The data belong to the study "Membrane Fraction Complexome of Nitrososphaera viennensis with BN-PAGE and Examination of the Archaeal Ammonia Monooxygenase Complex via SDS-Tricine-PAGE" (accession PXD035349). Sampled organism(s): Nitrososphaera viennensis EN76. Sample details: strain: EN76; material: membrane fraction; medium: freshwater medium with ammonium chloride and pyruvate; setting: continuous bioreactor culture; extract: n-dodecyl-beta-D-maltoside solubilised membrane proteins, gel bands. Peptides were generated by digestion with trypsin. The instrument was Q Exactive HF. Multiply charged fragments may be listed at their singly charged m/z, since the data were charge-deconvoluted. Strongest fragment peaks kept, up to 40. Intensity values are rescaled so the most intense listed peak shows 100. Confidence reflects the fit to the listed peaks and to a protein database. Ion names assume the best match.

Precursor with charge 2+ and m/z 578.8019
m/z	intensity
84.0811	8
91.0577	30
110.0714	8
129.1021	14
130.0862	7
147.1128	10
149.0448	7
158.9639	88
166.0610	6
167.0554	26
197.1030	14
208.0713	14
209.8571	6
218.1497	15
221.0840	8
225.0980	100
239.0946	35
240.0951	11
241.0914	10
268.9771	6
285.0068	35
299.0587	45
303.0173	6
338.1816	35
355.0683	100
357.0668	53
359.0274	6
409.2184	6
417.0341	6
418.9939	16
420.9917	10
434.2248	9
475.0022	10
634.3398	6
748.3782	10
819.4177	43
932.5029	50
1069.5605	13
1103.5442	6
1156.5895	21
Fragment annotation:
| m/z | ion |
|---|---|
| 225.0980 | b2 |
| 932.5029 | y9 |
| 819.4177 | y8 |
| 338.1816 | b3 |
| 1156.5895 | p |
| 218.1497 | y2 |
| 129.1021 | y1-H2O |
| 197.1030 | a2 |
| 1069.5605 | y10 |
| 147.1128 | y1 |
| 748.3782 | y7 |
| 434.2248 | y4 |
| 84.0811 | Imm-K-NH3 |
| 110.0714 | Imm-H |
| 130.0862 | y1-NH3 |
| 409.2184 | b4 |
| 634.3398 | y6 |
Potential peptides:
* SHLANSLSEAK (prob. 0.99)
PTMs: none
Chemical formula: C48H81N15O18
Monoisotopic mass: 1155.5884 Da
Protein match: Succinyl-CoA ligase (ADP-forming) beta subunit (sucC, A0A060HDX2)
Species: Nitrososphaera viennensis